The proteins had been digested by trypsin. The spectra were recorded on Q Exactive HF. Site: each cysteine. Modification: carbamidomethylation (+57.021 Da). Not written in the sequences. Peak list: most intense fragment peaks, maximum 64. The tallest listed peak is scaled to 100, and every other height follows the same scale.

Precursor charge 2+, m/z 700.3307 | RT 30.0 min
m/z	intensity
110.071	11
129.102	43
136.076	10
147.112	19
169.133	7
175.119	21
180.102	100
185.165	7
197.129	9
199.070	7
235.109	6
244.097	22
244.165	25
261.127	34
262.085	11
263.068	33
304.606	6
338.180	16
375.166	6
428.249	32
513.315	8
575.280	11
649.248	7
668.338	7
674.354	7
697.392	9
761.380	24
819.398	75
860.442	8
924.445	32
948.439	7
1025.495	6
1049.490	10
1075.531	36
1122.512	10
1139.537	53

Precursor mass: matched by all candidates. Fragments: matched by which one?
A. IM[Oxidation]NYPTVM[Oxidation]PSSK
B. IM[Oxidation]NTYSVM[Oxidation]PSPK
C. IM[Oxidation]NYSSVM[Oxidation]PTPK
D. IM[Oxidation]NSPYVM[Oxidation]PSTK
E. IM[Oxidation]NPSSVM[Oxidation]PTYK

B. Matched ions (b and y): 5 for A, 11 for B, 6 for C, 5 for D and 5 for E.

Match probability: 99%
Peak annotations: y1-H2O+ (129.102) | immonium Y (136.076) | y1+ (147.112) | b2-CH4SO+ (197.129) | y2+ (244.165) | b2+ (261.127) | b3+ (375.166) | y4+ (428.249) | y5+ (575.280) | y6+ (674.354) | y7+ (761.380) | y8+ (924.445) | y9+ (1025.495) | y10-NH3+ (1122.512) | y10+ (1139.537)